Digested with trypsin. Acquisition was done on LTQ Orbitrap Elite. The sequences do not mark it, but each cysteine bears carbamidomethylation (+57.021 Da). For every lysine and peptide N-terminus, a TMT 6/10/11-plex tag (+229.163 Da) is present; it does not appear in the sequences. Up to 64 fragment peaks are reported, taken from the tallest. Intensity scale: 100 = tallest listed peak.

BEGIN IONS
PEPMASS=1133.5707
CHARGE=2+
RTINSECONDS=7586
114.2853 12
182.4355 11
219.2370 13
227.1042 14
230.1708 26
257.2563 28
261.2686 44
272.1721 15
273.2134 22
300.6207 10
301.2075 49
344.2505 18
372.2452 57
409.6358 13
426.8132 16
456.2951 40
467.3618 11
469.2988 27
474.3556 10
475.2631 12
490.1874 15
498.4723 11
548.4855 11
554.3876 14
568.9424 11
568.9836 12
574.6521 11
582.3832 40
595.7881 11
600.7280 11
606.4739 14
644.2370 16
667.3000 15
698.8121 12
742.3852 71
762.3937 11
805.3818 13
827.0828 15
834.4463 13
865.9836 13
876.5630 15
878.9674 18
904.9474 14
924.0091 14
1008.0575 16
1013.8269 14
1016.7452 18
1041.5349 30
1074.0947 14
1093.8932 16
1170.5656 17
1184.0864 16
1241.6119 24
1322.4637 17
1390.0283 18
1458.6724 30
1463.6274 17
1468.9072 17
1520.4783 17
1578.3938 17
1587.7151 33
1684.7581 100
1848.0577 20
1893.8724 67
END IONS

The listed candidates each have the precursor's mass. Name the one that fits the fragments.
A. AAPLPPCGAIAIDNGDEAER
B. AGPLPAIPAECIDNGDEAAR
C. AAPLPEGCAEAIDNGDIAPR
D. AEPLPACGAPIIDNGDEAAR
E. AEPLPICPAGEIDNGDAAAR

AAPLPEGCAEAIDNGDIAPR, candidate C. Counting the matched b and y ions gives 6 for A, 1 for B, 13 for C, 4 for D and 1 for E.

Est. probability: 99%
Assignments: 227.1042 is internal-PE, 230.1708 is tag ion, 272.1721 is y2+, 273.2134 is a1+, 301.2075 is b1+, 344.2505 is a2+, 372.2452 is b2+, 456.2951 is y4+, 469.2988 is b3+, 554.3876 is a4+, 582.3832 is b4+, 644.2370 is internal-PEGCAE, 742.3852 is y7+, 1041.5349 is y10+, 1170.5656 is y11+, 1241.6119 is y12+, 1458.6724 is y14+, 1587.7151 is y15+, 1684.7581 is y16+